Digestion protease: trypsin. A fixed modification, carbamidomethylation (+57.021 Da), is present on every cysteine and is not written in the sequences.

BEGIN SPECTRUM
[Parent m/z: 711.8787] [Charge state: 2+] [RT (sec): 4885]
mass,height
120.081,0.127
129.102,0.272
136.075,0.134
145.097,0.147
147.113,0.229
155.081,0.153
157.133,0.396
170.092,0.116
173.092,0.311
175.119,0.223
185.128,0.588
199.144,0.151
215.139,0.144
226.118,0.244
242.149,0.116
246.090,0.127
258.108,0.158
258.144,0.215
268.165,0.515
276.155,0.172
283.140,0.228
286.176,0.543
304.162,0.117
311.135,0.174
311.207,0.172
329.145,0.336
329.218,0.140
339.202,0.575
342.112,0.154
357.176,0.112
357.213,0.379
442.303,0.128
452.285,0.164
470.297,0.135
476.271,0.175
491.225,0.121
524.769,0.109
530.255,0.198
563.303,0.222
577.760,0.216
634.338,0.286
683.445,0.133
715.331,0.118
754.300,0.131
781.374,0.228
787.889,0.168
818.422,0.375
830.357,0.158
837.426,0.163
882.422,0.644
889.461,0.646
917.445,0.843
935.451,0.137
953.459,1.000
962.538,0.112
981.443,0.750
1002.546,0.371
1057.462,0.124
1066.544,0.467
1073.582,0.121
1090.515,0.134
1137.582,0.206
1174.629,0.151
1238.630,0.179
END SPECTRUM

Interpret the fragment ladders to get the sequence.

Precursor m/z 711.8787, charge 2+, neutral mass 1421.743 Da.

In the y series, reading runs from the C-terminus and begins at water plus a proton (19.018):
y1 147.113: +128.095 = K
y2 276.155: +129.042 = E
y4 476.271: +200.116 = a gap that may be L/I + S, or T + V (this step gives no order)
y5 563.303: +87.032 = S
y6 634.338: +71.035 = A
y7 781.374: +147.036 = M(+15.99)
y8 882.422: +101.048 = T
y9 953.459: +71.037 = A
y10 1066.544: +113.085 = L/I
y11 1137.582: +71.038 = A
y12 1238.630: +101.048 = T
Spacing between the final y ion and MH+: 184.12 = a gap that may be A + L/I (this step gives no order)

b series (read from the N-terminus; start 1.007, a proton):
b2 185.128: +184.121 = a gap that may be A + L/I (this step gives no order)
b3 286.176: +101.048 = T
b4 357.213: +71.037 = A
b5 470.297: +113.084 = L/I

Combined: {184.121}TALATM(+15.99)AS{200.116}EK. These steps give only the mass of each gap. L is written for L/I.

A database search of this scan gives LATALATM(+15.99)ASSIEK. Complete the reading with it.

LA weighs 184.121, for the gap of 184.121.
SI weighs 200.116, for the gap of 200.116.
Calculated mass 1421.744 Da; observed 1421.743 Da.

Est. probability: 99%
Peaks accounted for: 147.113: y1 | 276.155: y2 | 476.271: y4 | 563.303: y5 | 634.338: y6 | 781.374: y7 | 882.422: y8 | 953.459: y9 | 1066.544: y10 | 1137.582: y11 | 1238.630: y12 | 185.128: b2 | 286.176: b3 | 357.213: b4 | 470.297: b5 | 129.102: y1-H2O | 258.144: y2-H2O | 818.422: y8-CH4SO | 889.461: y9-CH4SO | 935.451: y9-H2O | 1002.546: y10-CH4SO | 524.769: y10-H2O++ | 1073.582: y11-CH4SO | 1174.629: y12-CH4SO | 268.165: b3-H2O | 339.202: b4-H2O | 452.285: b5-H2O | 157.133: a2 | 329.218: a4 | 442.303: a5 | 145.097: int AT-CO | 155.081: int AT-H2O | 173.092: int AT